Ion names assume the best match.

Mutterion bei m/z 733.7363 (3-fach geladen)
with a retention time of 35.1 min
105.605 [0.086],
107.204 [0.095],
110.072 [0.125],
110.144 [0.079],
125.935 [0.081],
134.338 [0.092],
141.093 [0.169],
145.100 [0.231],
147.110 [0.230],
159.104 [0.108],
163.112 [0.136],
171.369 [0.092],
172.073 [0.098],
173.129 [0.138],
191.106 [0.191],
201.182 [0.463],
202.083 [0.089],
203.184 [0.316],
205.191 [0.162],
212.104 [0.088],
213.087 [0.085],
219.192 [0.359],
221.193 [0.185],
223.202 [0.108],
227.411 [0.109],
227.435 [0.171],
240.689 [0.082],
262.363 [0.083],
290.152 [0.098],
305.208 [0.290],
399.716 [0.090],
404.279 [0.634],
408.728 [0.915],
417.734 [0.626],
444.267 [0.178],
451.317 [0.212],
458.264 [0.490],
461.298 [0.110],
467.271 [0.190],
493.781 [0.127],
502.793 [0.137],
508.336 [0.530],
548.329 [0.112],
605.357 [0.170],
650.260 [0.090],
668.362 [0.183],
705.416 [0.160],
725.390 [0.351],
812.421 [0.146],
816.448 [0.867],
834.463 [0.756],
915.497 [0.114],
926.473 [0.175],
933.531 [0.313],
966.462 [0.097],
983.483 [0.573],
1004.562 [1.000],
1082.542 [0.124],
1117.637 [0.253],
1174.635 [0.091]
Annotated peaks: 451.317: y1, 508.336: y2, 668.362: y3, 725.390: y4, 812.421: y5, 926.473: y6, 983.483: y7, 1082.542: y8, 404.279: b1, 461.298: b2, 548.329: b3, 605.357: b4, 834.463: b6, 933.531: b7, 1004.562: b8, 1117.637: b9, 966.462: y7-NH3, 816.448: b6-H2O, 172.073: int GN, 202.083: int NS
Rank 1: [+304.2054]-VGSGQTVALVGNSGC[+57.0215]GK[+304.2054]
Match confidence: 99%
Mods: an iTRAQ 8-plex tag on the N-terminus, carbamidomethylation on C15 and an iTRAQ 8-plex tag on K17; Formula: C78[13C]14H159N27[15N]2O30S; Share of listed intensity explained: 47%; Observed mass: 2198.187 Da

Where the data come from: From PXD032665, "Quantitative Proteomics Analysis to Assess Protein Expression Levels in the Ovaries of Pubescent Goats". This one is from Capra hircus. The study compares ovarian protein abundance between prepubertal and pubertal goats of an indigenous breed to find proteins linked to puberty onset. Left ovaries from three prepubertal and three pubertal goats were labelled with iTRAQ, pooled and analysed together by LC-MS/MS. The sample: strain: Anhui white goat; material: ovary; itraq mix: prepubertal and pubertal ovaries. The proteins had been digested by trypsin. The mass spectrometer used for acquisition was Q Exactive HF.